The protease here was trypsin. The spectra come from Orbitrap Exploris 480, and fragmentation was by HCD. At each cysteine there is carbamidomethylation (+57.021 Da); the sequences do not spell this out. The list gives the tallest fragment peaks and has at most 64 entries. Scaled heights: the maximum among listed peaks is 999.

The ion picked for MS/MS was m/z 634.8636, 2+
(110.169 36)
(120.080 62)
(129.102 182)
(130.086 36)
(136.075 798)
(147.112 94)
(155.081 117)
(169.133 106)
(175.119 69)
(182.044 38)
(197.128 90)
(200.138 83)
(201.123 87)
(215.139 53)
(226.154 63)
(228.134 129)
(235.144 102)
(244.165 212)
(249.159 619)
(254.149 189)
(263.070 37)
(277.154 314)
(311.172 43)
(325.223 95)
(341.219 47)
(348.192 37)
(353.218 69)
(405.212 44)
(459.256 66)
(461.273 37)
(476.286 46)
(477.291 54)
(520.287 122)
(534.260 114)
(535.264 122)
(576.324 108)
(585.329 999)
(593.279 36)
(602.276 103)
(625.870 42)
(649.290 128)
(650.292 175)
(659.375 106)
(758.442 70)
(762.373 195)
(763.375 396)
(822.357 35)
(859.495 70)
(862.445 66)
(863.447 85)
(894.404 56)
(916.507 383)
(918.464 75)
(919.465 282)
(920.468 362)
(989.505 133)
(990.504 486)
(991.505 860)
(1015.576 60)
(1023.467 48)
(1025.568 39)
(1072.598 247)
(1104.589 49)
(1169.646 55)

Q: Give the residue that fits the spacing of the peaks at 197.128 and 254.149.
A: The interval measures 57.021 and matches glycine (G), residue mass 57.021.

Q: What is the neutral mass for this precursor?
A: By the relation M = (m/z − 1.00728) × 2, M is 1267.713 Da.

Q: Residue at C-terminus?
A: Lysine [K].

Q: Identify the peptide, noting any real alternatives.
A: VPGVGTVSISGAPK (secure, 99%)

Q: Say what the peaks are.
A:
y1-18	129.10
y1-17	130.09
y1	147.11
a2	169.13
b2	197.13
a3	226.15
y2	244.17
b3	254.15
int. PGVG	311.17
a4	325.22
b4	353.22
y5	459.26
y13-18^2	576.32
y13^2	585.33
y7	659.38
y8	758.44
y9	859.50
y10	916.51
y11	1015.58
b12	1025.57
y12	1072.60
y13	1169.65
Further peaks fit a co-eluting peptide: YLAGVLDSNASR (2+), giving y1 175.12, b2 277.15, b3 348.19, b4 405.21, y5 534.26, y6 649.29, y7 762.37, y9 918.46, y10 989.51